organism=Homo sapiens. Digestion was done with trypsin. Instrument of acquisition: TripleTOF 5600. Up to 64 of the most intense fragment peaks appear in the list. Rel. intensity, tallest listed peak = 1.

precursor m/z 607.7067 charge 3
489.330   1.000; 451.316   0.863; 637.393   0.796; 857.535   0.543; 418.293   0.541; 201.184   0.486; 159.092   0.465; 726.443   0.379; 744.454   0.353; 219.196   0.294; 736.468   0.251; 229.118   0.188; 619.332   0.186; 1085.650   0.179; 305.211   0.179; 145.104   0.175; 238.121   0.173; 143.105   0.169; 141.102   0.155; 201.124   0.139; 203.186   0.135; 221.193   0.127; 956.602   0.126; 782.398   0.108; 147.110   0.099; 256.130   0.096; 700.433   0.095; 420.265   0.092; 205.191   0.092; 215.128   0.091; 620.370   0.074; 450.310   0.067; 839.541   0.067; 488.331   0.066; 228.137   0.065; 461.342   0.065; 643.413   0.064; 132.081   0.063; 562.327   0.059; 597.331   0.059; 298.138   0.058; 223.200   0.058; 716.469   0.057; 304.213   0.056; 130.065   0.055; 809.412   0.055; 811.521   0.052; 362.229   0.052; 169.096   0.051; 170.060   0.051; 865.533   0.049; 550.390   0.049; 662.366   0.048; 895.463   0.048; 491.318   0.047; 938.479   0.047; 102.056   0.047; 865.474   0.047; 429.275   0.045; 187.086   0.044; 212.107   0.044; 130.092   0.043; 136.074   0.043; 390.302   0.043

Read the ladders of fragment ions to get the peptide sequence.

The precursor has m/z 607.7067 and charge 3+, which gives a neutral mass of 1820.098 Da.

y ions read from the C-terminal end; the starting point is water plus a proton (19.018):
y1 451.316: +432.298 = K(+304.21)
y2 637.393: +186.077 = W
y3 736.468: +99.075 = V
Beyond the last y ion, up to the whole peptide (MH+): 1084.64 = an open gap

b-ion series, N-terminus onward, starting at 1.007 (a proton):
b1 418.293: +417.286 = L/I with the terminal +304.21
b2 489.330: +71.037 = A
b4 643.413: +154.083 = perhaps G + P (order unknown)
b5 744.454: +101.041 = T
b6 857.535: +113.081 = L/I
b7 956.602: +99.067 = V
b8 1085.650: +129.048 = E
Gap from the last b ion to MH+ - H2O: 717.44 = an open gap

Together the steps give (itraq8)-LA<154.083>TLVEVWK(itraq8), with each open stretch written as its mass. Leu and Ile weigh the same, so both are written L.

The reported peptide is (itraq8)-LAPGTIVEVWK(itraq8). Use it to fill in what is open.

The gap of 154.083 is PG, calculated 154.074.
Peptide mass: 1820.102 Da (calculated).

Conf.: 0.99
Marked peaks:
mz,ion
141.102,int AP-CO
159.092,imm W
169.096,int AP
201.124,int VE-CO
229.118,int VE
256.130,int PGT
305.211,tag ion
390.302,a1
418.293,b1
451.316,y1
461.342,a2
489.330,b2
620.370,y2-NH3
637.393,y2
643.413,b4
726.443,b5-H2O
736.468,y3
744.454,b5
857.535,b6
956.602,b7
1085.650,b8